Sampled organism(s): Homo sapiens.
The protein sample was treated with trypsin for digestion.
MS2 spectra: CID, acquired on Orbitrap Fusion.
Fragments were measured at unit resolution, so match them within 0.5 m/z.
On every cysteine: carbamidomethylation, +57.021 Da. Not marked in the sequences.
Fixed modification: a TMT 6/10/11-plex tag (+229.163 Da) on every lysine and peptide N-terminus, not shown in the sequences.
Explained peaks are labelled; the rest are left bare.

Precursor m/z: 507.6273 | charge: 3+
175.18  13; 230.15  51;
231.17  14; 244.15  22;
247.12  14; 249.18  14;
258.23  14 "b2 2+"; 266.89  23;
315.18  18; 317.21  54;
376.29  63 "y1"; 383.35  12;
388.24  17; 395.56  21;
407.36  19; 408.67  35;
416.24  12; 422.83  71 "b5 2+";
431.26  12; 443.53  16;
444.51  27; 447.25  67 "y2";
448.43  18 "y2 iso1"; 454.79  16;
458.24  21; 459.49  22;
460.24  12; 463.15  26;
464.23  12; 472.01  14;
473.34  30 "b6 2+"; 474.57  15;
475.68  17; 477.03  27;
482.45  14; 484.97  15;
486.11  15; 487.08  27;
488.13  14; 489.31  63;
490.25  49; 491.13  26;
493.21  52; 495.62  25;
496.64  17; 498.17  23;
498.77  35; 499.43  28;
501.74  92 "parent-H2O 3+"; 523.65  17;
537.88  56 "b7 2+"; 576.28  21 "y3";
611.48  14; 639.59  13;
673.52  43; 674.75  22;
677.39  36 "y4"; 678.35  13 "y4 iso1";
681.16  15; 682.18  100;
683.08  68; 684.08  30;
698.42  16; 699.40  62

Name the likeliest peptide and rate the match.
REISETEAK [almost certain]

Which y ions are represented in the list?
y1, y2, y3 and y4.

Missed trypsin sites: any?
1, on the C-terminal side of R1.

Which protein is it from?
Transcription factor E3 (TFE3, P19532), residues 331 to 339.